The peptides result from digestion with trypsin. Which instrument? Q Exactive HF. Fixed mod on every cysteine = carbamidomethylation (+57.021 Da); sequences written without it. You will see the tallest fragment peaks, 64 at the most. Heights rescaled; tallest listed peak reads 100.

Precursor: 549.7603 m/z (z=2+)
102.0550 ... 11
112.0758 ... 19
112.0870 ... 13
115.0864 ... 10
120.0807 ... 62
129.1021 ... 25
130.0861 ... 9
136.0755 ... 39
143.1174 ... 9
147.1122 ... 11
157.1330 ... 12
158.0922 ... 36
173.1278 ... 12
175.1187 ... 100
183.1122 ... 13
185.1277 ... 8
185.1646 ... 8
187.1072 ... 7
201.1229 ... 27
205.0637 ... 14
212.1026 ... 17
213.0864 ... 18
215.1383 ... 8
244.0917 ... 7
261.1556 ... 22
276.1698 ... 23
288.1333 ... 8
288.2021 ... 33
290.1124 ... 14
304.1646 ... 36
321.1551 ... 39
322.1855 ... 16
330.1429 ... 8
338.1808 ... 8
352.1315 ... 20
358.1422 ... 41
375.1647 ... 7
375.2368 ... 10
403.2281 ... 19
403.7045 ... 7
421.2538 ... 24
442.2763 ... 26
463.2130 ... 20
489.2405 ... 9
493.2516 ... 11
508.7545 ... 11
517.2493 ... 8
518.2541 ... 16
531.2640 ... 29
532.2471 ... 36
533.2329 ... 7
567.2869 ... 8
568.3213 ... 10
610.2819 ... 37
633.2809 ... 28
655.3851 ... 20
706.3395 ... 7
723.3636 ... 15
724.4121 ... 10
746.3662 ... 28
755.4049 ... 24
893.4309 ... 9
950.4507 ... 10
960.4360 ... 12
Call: EVM(+15.99)LFSDGGK (confidence 99%)
Elemental formula: C47H75N11O17S
Calculated monoisotopic mass: 1097.5063 Da
Precursor mass error: -0.2 ppm
Intensity explained: 25%
Peak labels:
102.0550 ... 11 = a(1)
112.0758 ... 19 = n/a
112.0870 ... 13 = n/a
115.0864 ... 10 = n/a
120.0807 ... 62 = F immonium
129.1021 ... 25 = y(1)-H2O
130.0861 ... 9 = y(1)-NH3
136.0755 ... 39 = n/a
143.1174 ... 9 = n/a
147.1122 ... 11 = y(1)
157.1330 ... 12 = n/a
158.0922 ... 36 = n/a
173.1278 ... 12 = n/a
175.1187 ... 100 = n/a
183.1122 ... 13 = n/a
185.1277 ... 8 = n/a
185.1646 ... 8 = n/a
187.1072 ... 7 = y(2)-NH3
201.1229 ... 27 = a(2)
205.0637 ... 14 = n/a
212.1026 ... 17 = n/a
213.0864 ... 18 = n/a
215.1383 ... 8 = n/a
244.0917 ... 7 = n/a
261.1556 ... 22 = y(3)
276.1698 ... 23 = n/a
288.1333 ... 8 = n/a
288.2021 ... 33 = n/a
290.1124 ... 14 = n/a
304.1646 ... 36 = n/a
321.1551 ... 39 = n/a
322.1855 ... 16 = n/a
330.1429 ... 8 = n/a
338.1808 ... 8 = n/a
352.1315 ... 20 = n/a
358.1422 ... 41 = b(3)-H2O
375.1647 ... 7 = n/a
375.2368 ... 10 = n/a
403.2281 ... 19 = n/a
403.7045 ... 7 = n/a
421.2538 ... 24 = n/a
442.2763 ... 26 = n/a
463.2130 ... 20 = y(5)
489.2405 ... 9 = b(4)
493.2516 ... 11 = n/a
508.7545 ... 11 = n/a
517.2493 ... 8 = n/a
518.2541 ... 16 = n/a
531.2640 ... 29 = n/a
532.2471 ... 36 = n/a
533.2329 ... 7 = n/a
567.2869 ... 8 = n/a
568.3213 ... 10 = n/a
610.2819 ... 37 = y(6)
633.2809 ... 28 = n/a
655.3851 ... 20 = n/a
706.3395 ... 7 = y(7)-NH3
723.3636 ... 15 = y(7)
724.4121 ... 10 = n/a
746.3662 ... 28 = n/a
755.4049 ... 24 = n/a
893.4309 ... 9 = n/a
950.4507 ... 10 = n/a
960.4360 ... 12 = n/a